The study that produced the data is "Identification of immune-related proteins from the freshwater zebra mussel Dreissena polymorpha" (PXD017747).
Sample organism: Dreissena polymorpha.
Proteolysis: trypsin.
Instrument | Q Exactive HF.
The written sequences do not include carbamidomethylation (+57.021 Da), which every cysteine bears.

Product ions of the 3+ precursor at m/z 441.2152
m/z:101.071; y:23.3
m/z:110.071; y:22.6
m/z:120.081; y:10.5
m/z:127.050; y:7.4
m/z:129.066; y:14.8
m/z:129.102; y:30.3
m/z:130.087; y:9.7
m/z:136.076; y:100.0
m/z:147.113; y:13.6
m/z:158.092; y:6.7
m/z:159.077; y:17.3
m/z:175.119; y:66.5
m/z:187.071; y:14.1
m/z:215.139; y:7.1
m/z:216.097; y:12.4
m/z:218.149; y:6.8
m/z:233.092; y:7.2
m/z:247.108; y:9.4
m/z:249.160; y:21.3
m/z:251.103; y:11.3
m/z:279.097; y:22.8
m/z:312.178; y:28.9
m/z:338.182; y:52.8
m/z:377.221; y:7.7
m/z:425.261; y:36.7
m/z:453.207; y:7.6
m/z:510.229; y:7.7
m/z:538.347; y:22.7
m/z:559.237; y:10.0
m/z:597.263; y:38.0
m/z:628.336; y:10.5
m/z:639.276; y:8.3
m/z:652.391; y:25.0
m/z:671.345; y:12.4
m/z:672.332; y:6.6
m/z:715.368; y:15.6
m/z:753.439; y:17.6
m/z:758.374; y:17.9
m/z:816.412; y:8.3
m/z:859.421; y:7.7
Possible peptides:
* IYDATSGHK(carb)MR | 35%
Precursor neutral mass: 1320.624 Da
Ion assignments:
m/z:101.071; y:23.3; annotation:n/a
m/z:110.071; y:22.6; annotation:imm(H)
m/z:120.081; y:10.5; annotation:n/a
m/z:127.050; y:7.4; annotation:n/a
m/z:129.066; y:14.8; annotation:n/a
m/z:129.102; y:30.3; annotation:n/a
m/z:130.087; y:9.7; annotation:n/a
m/z:136.076; y:100.0; annotation:imm(Y)
m/z:147.113; y:13.6; annotation:n/a
m/z:158.092; y:6.7; annotation:y1-NH3+
m/z:159.077; y:17.3; annotation:n/a
m/z:175.119; y:66.5; annotation:y1+
m/z:187.071; y:14.1; annotation:n/a
m/z:215.139; y:7.1; annotation:n/a
m/z:216.097; y:12.4; annotation:n/a
m/z:218.149; y:6.8; annotation:n/a
m/z:233.092; y:7.2; annotation:n/a
m/z:247.108; y:9.4; annotation:n/a
m/z:249.160; y:21.3; annotation:a2+
m/z:251.103; y:11.3; annotation:n/a
m/z:279.097; y:22.8; annotation:n/a
m/z:312.178; y:28.9; annotation:n/a
m/z:338.182; y:52.8; annotation:n/a
m/z:377.221; y:7.7; annotation:n/a
m/z:425.261; y:36.7; annotation:n/a
m/z:453.207; y:7.6; annotation:n/a
m/z:510.229; y:7.7; annotation:n/a
m/z:538.347; y:22.7; annotation:n/a
m/z:559.237; y:10.0; annotation:n/a
m/z:597.263; y:38.0; annotation:n/a
m/z:628.336; y:10.5; annotation:n/a
m/z:639.276; y:8.3; annotation:n/a
m/z:652.391; y:25.0; annotation:n/a
m/z:671.345; y:12.4; annotation:y5+
m/z:672.332; y:6.6; annotation:n/a
m/z:715.368; y:15.6; annotation:n/a
m/z:753.439; y:17.6; annotation:n/a
m/z:758.374; y:17.9; annotation:y6+
m/z:816.412; y:8.3; annotation:n/a
m/z:859.421; y:7.7; annotation:y7+